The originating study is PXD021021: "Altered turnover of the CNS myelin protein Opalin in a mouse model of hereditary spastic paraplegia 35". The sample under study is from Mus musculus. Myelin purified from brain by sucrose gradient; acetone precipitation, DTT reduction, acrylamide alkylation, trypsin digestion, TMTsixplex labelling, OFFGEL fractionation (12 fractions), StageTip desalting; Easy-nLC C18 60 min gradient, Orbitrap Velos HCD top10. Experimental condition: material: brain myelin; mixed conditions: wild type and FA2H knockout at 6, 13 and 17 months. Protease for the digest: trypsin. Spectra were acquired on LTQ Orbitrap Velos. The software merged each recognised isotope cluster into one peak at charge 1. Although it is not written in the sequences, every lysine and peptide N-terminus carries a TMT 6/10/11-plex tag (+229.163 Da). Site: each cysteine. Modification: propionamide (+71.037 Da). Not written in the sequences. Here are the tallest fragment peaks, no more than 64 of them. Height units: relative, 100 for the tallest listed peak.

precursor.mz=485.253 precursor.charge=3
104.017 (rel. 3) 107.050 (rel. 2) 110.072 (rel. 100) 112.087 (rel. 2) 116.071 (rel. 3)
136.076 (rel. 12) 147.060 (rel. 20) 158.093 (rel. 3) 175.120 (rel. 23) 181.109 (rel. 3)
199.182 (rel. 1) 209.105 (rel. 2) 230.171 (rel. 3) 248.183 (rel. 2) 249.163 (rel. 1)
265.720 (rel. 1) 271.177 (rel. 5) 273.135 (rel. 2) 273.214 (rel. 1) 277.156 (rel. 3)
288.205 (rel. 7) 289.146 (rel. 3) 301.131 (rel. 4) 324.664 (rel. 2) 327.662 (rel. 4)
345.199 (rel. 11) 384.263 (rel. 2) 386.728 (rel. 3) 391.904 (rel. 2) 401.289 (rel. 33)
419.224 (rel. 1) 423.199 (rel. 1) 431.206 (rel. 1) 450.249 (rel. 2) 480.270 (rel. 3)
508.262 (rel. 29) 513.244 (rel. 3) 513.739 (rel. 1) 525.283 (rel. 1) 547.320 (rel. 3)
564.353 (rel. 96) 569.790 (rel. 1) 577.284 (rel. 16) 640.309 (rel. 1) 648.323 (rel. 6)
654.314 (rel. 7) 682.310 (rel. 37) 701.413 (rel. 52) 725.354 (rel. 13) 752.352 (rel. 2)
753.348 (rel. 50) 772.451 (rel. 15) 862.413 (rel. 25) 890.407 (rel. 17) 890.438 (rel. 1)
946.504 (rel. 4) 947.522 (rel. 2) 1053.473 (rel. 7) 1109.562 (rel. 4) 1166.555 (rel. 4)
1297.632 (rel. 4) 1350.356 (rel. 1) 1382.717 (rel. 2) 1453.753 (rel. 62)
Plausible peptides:
- DYCAHYLIR	firm, 99%
Calculated monoisotopic mass: 1452.7387 Da; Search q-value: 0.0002; Source protein: NADH dehydrogenase [ubiquinone] 1 beta subcomplex subunit 7 (Ndufb7, Q9CR61); Measured neutral mass: 1452.737 Da; Stretches of unproven order: none
Annotation: 110.072 -> imm. H; 564.353 -> y(4); 1453.753 -> prec; 701.413 -> y(5); 753.348 -> b(4); 682.310 -> b(3); 401.289 -> y(3); 508.262 -> b(2); 862.413 -> a(5); 175.120 -> y(1); 890.407 -> b(5); 772.451 -> y(6); 725.354 -> a(4); 136.076 -> imm. Y; 345.199 -> b(1); 654.314 -> a(3); 1053.473 -> b(6); 288.205 -> y(2); 271.177 -> y(2)-NH3; 1166.555 -> b(7); 946.504 -> y(7); 301.131 -> internal HY; 1109.562 -> y(8); 386.728 -> y(6)++; 181.109 -> internal AH-CO; 230.171 -> whole tag; 158.093 -> y(1)-NH3; 480.270 -> a(2); 277.156 -> internal YL; 273.135 -> internal HY-CO; 209.105 -> internal AH; 112.087 -> imm. R-NH3; 384.263 -> y(3)-NH3; 249.163 -> internal YL-CO